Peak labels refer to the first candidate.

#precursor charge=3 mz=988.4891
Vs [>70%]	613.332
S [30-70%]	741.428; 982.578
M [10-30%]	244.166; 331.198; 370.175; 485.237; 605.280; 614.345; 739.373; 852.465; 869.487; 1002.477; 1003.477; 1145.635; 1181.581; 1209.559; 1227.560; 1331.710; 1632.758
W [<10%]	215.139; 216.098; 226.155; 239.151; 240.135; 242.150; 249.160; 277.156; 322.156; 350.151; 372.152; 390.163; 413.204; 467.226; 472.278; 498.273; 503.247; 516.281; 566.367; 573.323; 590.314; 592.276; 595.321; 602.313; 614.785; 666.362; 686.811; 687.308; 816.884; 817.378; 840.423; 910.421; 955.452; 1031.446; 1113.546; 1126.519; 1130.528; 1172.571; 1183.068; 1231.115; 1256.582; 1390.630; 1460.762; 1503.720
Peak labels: y2 +PK at 244.166 | y3 +S at 331.198 | y5 +GQ at 516.281 | y6 +P at 613.332 | y7 +K at 741.428 | y8 +Q at 869.487 | y9 +L at 982.578 | y10 +Y at 1145.635 | y10^2 at 573.323 | y11 +W at 1331.710 | y11^2 at 666.362 | y12 +E at 1460.762 | y20^2 at 1181.581 | y21^2 +V at 1231.115 | b4 at 390.163 | b5 +I at 503.247 | b6 +V at 602.313 | b7 +H at 739.373 | b8 +T at 840.423 | b9 +N[+0.9840] at 955.452 | b11 +GN at 1126.519 | b12 +T at 1227.560 | b13 +Y at 1390.630 | b14 +L at 1503.720 | b15 +E at 1632.758 | b15^2 at 816.884 | y2-18 at 226.155 | y5-18 at 498.273 | y6-18 at 595.321 | y8-17 at 852.465 | y20-18^2 at 1172.571 | b4-18 at 372.152 | b5-18 at 485.237 | b12-18 at 1209.559 | b12-18^2 at 605.280 | b13-18^2 at 686.811 | b13-17^2 at 687.308 | int(SQ) at 216.098 | int(LQ) at 242.150 | int(YL-28) at 249.160 | int(YL) at 277.156 | int(WY-28) at 322.156 | int(WY) at 350.151 | int(PGQS) at 370.175 | int(PGQSP) at 467.226 | int(YLEW) at 592.276
Possible identities:
1. SSQSIVHTN[+0.9840]GNTYLEWYLQKPGQSPK: 0.95
PTMs: deamidation on N9
Formula: C132H199N35O43
Monoisotopic mass: 2962.4461 Da
Mass error: -0.2 ppm
Matched intensity: 78%
Bond coverage: 19 of 25
Measured neutral mass: 2962.445 Da
Order taken from the database: S1-S4, G10-N11, G22-Q23, P25-K26

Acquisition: Digestion protease: trypsin. Tandem mass spectra were obtained on Q Exactive HF by means of HCD fragmentation.